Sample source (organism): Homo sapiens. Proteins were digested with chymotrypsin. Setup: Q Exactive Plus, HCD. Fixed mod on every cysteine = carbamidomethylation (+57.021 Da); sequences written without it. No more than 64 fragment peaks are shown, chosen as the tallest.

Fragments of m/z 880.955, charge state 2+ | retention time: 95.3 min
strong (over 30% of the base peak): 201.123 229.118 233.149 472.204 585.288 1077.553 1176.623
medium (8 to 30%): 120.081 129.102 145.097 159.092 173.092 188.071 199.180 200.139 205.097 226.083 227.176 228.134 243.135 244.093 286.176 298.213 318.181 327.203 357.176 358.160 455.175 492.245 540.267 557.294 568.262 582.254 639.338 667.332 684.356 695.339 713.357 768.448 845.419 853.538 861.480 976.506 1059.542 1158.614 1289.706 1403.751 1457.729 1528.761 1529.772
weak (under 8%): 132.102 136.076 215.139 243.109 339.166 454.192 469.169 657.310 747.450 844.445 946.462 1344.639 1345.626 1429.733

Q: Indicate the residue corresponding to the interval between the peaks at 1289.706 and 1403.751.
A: The difference is 114.045, which corresponds to asparagine (N), residue mass 114.043.

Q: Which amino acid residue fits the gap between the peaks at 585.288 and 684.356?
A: The step is 99.068; valine (V) has residue mass 99.068 and matches it.

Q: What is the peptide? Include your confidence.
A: DLENLVTDSNRSIATL
Reliability: almost certain, 99%

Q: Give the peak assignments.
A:
y1: 132.10
internal AT-28: 145.10
internal AT: 173.09
internal NL-28: 200.14
a2: 201.12
y2-18: 215.14
internal EN-18: 226.08
internal NL: 228.13
b2: 229.12
y2: 233.15
internal LE: 243.14
internal EN: 244.09
y3-18: 286.18
internal NLV: 327.20
internal LEN-18: 339.17
internal LEN: 357.18
b3: 358.16
b4-18: 454.19
b4-17: 455.18
b4: 472.20
a5: 557.29
b5-17: 568.26
b5: 585.29
b6-17: 667.33
b6: 684.36
y8-17: 844.45
y8: 861.48
y9: 976.51
y10-18: 1059.54
y10: 1077.55
y11-18: 1158.61
y11: 1176.62
y12: 1289.71
b12: 1344.64
y13: 1403.75
a13: 1429.73
b13: 1457.73
b14: 1528.76
b14 iso1: 1529.77